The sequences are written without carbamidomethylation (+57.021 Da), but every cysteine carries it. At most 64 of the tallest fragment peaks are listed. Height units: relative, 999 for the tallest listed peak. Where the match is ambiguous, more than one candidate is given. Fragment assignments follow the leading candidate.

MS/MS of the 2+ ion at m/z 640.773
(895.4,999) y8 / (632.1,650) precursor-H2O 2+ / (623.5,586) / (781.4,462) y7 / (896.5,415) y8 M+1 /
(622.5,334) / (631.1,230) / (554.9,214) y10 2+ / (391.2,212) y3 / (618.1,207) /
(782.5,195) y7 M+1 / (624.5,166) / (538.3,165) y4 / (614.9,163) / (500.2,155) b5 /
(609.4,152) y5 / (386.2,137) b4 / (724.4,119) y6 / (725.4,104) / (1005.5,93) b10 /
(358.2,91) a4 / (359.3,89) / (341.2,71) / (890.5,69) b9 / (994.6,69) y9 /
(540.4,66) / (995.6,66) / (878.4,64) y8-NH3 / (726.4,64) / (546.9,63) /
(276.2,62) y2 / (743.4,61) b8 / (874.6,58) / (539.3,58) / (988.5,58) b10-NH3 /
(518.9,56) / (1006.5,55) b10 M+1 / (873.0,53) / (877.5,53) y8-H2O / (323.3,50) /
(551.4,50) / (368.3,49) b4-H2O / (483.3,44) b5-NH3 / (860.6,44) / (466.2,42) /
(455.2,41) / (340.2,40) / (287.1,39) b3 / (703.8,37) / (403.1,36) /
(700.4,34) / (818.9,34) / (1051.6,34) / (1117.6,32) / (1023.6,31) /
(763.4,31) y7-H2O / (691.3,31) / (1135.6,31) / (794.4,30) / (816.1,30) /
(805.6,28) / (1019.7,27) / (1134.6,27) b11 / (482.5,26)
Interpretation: GDNVNGDAFDEK
Conf.: 0.99
PTMs: none
Cleavages seen: 10 of 11
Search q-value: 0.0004
Order taken from the database: G1-D2

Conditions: Sample species: Populus tremula x Populus alba. Conditions of this sample: strain: INRA 717-1B4; material: leaf; extract: chitin bead affinity pull-down, SDS-PAGE gel slice in-gel tryptic digest. Enzyme used for proteolysis: trypsin. Mass spectrometer used: LTQ Orbitrap Velos. Fragment masses are of low resolution, good to about 0.5 m/z.